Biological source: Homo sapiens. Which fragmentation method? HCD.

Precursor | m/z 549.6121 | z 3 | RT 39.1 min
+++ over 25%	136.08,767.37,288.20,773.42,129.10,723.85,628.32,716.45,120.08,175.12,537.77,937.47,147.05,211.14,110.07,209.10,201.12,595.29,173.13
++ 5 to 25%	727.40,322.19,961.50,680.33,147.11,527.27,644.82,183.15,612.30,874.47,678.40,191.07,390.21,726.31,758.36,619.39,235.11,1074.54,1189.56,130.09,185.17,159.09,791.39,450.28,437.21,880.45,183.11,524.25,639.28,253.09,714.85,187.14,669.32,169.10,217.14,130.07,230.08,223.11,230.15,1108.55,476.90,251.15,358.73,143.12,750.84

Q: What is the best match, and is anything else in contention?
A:
1. LSSAVDHGSDEVKFR (near certain)

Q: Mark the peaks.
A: 175.12 (y1) | 322.19 (y2) | 450.28 (y3) | 678.40 (y5) | 880.45 (y7) | 937.47 (y8) | 1074.54 (y9) | 537.77 (y9 2+) | 1189.56 (y10) | 595.29 (y10 2+) | 644.82 (y11 2+) | 680.33 (y12 2+) | 723.85 (y13 2+) | 201.12 (b2) | 767.37 (b8) | 714.85 (y13-H2O 2+) | 758.36 (y14-H2O 2+) | 183.11 (b2-H2O) | 173.13 (a2) | 110.07 (imm H) | 120.08 (imm F)

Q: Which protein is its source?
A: T-complex protein 1 subunit beta (CCT2, P78371), residues 142 to 156.

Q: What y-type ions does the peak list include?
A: y1, y2, y3, y5, y7, y8, y9, y10, y11, y12 and y13.

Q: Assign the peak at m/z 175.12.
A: You are looking at y1 at m/z 175.12, which corresponds to the last residue (R), charge 1+.